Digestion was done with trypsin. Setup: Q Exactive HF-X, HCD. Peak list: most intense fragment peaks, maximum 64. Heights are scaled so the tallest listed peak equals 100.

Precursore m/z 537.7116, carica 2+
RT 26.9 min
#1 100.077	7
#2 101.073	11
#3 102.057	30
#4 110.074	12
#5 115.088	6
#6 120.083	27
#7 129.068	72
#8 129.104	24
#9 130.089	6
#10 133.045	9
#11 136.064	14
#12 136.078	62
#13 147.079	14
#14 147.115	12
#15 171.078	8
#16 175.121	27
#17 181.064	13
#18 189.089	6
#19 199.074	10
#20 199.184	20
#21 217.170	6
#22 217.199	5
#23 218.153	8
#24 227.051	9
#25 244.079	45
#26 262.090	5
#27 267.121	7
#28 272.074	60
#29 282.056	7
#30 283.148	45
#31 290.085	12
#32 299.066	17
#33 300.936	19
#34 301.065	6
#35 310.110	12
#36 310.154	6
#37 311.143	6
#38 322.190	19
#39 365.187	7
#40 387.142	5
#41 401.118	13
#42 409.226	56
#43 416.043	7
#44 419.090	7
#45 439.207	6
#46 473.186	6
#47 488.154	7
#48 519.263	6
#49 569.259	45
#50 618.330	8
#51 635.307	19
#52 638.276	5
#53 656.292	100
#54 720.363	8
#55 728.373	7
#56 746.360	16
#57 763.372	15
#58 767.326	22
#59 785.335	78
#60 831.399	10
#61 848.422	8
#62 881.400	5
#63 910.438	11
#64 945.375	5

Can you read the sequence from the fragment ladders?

From precursor m/z 537.7116 and charge 2+, the neutral mass comes to 1073.409 Da.

y ladder (C-terminus first), start = water + proton (19.018):
y1 175.121: +156.103 = R
y2 322.190: +147.069 = F
y3 409.226: +87.036 = S
y4 569.259: +160.033 = C(+57.02)
y5 656.292: +87.033 = S
y6 785.335: +129.043 = E
y7 945.375: +160.040 = C(+57.02)
MH+ - last y ion: 129.04 = E

Match = EC(+57.02)ESC(+57.02)SFR, mass (calc.) = 1073.391 Da.

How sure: firm
Assignments:
656.292,y5
785.335,y6
272.074,b2-H2O
409.226,y3
569.259,y4
102.057,a1
120.083,immonium F
175.121,y1
767.326,y6-H2O
322.190,y2
401.118,b3-H2O
290.085,b2
133.045,immonium C(cam)
488.154,b4-H2O
473.186,y7²⁺
262.090,a2
638.276,y5-H2O
945.375,y7
Likely also present: YFQSNTDAK, 2+, precursor 537.26. Ions: y1 147.115, y2 218.153, b2 311.143, b3 439.207, y6 635.307, y7 763.372, y8 910.438